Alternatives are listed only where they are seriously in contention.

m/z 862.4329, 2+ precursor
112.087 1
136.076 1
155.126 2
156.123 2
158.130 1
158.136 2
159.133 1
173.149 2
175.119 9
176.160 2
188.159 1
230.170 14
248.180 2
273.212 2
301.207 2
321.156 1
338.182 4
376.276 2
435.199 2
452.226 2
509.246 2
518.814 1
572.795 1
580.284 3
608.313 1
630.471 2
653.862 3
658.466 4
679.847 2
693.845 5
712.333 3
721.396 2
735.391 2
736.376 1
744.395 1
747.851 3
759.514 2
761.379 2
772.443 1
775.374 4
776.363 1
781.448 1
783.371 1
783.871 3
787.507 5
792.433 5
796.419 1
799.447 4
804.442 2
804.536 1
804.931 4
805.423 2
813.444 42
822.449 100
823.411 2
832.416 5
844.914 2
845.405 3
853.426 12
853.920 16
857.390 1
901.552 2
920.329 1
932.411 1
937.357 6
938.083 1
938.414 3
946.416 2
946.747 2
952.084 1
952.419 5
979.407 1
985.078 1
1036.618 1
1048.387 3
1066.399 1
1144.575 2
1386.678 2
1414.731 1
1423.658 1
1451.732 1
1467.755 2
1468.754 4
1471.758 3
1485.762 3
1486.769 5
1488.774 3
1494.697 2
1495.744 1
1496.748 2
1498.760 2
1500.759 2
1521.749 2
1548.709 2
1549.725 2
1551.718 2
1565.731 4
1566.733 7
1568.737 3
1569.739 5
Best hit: [TMT6plex]-AK[TMT6plex]ENY[Phospho]AGNYR
Reliability: almost certain, 99%
Mods: a TMT 6/10/11-plex tag on the N-terminus, a TMT 6/10/11-plex tag on K2 and phosphorylation on Y5 | Precursor error: +0.9 ppm | Matched intensity: 39% | Cleavages seen: 9 of 9 | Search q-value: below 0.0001 | Organism: Mus musculus | Observed mass: 1722.851 Da | Stretches of unproven order: none
Matched peaks:
R-NH3 immonium 112.09
Y immonium 136.08
y1+ 175.12
tag ion 230.17
a1+ 273.21
b1+ 301.21
y2-NH3+ 321.16
y2+ 338.18
y3-NH3+ 435.20
y3+ 452.23
y4+ 509.25
b5++ 572.80
y5+ 580.28
b6++ 608.31
a2+ 630.47
b2+ 658.47
b8++ 693.85
y9++ 712.33
a3+ 759.51
b9++ 775.37
b3+ 787.51
p-H3PO4++ 813.44
p-H2O++ 853.43
p-NH3++ 853.92
b4+ 901.55
y7-NH3+ 920.33
y7+ 937.36
y8-H2O+ 1048.39
y8+ 1066.40
b5+ 1144.58
b8+ 1386.68
y9+ 1423.66

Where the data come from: The sample was sourced from Mus musculus. Conditions of this sample: strain: C57BL/6J; material: quadriceps muscle; extract: TiO2 phosphopeptide enrichment (acetyl-lysine flow-through); sex: male; mixed groups: young, aged, aged + Corylin, pooled reference. Proteolysis: trypsin. For these measurements the instrument was Orbitrap Fusion Lumos.